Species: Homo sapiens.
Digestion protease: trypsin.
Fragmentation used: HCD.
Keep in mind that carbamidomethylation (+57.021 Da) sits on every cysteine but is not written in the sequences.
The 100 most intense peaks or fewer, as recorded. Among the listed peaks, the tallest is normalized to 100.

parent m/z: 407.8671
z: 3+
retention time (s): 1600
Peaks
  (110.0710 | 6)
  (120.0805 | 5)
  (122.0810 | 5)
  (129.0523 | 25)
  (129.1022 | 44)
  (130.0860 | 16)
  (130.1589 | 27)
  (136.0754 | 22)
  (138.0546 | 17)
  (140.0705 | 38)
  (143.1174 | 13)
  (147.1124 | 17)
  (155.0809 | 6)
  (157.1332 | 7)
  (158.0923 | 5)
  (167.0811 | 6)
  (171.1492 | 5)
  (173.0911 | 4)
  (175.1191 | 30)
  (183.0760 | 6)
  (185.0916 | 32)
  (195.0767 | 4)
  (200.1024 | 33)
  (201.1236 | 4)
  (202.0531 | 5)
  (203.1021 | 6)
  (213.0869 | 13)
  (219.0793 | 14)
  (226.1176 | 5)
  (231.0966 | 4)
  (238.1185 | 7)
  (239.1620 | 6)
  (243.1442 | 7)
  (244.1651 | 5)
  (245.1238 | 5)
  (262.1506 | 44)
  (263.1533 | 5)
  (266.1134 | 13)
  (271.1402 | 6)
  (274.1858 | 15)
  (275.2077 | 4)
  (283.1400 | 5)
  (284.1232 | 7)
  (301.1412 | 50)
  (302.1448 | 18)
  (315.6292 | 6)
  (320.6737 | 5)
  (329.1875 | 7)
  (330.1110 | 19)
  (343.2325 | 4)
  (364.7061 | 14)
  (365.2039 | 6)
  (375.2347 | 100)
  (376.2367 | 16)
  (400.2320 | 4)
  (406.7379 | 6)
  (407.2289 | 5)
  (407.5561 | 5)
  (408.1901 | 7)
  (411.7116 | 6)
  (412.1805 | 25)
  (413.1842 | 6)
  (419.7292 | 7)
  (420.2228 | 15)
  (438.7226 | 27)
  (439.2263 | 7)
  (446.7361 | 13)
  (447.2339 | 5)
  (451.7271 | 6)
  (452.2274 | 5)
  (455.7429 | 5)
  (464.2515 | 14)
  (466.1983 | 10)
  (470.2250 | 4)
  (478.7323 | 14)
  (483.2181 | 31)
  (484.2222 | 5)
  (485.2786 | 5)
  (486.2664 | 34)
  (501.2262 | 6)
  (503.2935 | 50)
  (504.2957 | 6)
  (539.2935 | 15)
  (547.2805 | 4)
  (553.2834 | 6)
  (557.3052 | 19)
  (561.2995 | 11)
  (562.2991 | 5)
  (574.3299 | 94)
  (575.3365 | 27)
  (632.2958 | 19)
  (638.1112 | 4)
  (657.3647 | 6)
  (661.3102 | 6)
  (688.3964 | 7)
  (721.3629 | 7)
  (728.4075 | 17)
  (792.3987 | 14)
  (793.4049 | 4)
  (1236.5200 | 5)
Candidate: ETAQAM[+15.9949]AQLSR
Assignment confidence: near certain
Mods: oxidation on M6
Calculated mass: 1220.5819 Da
Backbone bonds with an ion: 8 of 10
Precursor neutral mass: 1220.579 Da
Residues whose order the peaks leave open: E1-T2, A3-Q4
Matched peaks:
175.12 → y1+
262.15 → y2+
375.23 → y3+
503.29 → y4+
574.33 → y5+
721.36 → y6+
792.40 → y7+
231.10 → b2+
501.23 → b5+
158.09 → y1-NH3+
245.12 → y2-NH3+
485.28 → y4-H2O+
486.27 → y4-NH3+
243.14 → y4-H2O++
557.31 → y5-NH3+
657.36 → y6-CH4SO+
728.41 → y7-CH4SO+
451.73 → y8-H2O++
213.09 → b2-H2O+
284.12 → b3-H2O+
412.18 → b4-H2O+
483.22 → b5-H2O+
203.10 → a2+
271.14 → AQA internal
263.15 → y2+ iso1
376.24 → y3+ iso1
413.18 → b4-H2O+ iso1
452.23 → y8-H2O++ iso1
484.22 → b5-H2O+ iso1
504.30 → y4+ iso1
575.34 → y5+ iso1
793.40 → y7+ iso1